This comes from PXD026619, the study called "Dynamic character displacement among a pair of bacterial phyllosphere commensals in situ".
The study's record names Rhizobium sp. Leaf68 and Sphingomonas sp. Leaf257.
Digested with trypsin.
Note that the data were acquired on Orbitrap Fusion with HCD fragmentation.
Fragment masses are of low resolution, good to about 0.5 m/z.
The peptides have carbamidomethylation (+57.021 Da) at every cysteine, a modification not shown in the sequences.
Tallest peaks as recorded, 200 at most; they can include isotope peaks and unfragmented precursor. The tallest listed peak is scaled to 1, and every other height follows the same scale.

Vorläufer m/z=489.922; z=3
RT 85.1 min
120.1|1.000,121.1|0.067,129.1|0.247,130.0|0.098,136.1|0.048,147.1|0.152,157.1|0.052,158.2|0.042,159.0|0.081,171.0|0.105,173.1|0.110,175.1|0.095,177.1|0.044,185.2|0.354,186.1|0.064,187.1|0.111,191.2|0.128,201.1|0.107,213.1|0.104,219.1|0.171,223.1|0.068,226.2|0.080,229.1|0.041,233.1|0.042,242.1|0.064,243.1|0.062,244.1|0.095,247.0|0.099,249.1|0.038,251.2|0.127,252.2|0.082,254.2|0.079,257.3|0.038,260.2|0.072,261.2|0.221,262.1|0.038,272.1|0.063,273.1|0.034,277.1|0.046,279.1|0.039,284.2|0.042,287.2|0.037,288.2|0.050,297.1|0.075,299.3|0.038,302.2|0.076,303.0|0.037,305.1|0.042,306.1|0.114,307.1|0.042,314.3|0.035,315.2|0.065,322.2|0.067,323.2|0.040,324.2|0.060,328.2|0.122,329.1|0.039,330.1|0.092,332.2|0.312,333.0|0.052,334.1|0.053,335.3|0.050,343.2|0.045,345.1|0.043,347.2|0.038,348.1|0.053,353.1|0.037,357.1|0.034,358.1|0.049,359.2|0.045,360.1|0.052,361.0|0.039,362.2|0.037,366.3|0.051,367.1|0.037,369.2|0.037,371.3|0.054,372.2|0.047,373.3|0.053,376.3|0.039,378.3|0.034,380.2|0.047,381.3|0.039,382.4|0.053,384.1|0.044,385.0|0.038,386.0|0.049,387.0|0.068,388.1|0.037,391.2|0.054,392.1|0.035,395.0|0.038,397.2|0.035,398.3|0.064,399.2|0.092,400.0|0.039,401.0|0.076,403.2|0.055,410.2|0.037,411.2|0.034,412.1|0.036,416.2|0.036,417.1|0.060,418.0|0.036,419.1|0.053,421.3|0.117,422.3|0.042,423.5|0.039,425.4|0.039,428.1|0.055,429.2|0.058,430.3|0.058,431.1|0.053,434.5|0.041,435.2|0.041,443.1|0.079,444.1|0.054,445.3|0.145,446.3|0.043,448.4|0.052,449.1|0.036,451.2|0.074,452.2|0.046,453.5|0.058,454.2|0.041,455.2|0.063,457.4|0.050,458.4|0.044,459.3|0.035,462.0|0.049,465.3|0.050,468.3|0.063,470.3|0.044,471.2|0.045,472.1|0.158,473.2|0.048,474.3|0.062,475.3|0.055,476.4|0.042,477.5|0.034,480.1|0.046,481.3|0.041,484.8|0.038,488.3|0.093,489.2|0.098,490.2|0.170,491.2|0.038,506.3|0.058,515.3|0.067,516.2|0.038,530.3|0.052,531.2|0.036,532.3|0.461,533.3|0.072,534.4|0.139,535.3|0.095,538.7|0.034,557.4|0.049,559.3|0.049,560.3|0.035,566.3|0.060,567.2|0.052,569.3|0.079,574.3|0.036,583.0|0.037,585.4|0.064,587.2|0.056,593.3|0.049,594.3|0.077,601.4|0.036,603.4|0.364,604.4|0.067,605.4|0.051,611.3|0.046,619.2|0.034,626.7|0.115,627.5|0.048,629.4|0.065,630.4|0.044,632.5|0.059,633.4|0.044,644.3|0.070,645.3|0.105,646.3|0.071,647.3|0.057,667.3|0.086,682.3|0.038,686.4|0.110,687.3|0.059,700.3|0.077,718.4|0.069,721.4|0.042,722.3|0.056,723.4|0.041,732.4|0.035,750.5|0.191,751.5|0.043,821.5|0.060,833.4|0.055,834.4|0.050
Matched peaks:
147.1 y1
261.2 y2
332.2 y3
445.3 y4
532.3 y5
603.4 y6
750.5 y7
821.5 y8
213.1 b2
328.2 b3
718.4 b7
244.1 y2-NH3
185.2 a2
120.1 immonium F
446.3 y4 13C
533.3 y5 13C
751.5 y7 13C
Best hit: VIDMTSAFASIANK
Confidence in the match: 99%
Lower-ranked matches: n/a
PTMs: none | Molecular formula: C64H106N16O21S | Calculated monoisotopic mass: 1466.7439 Da | Matched intensity: 26% | Cleavages seen: 10 of 13 | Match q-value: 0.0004 | Stretches of unproven order: V1-I2, M4-S6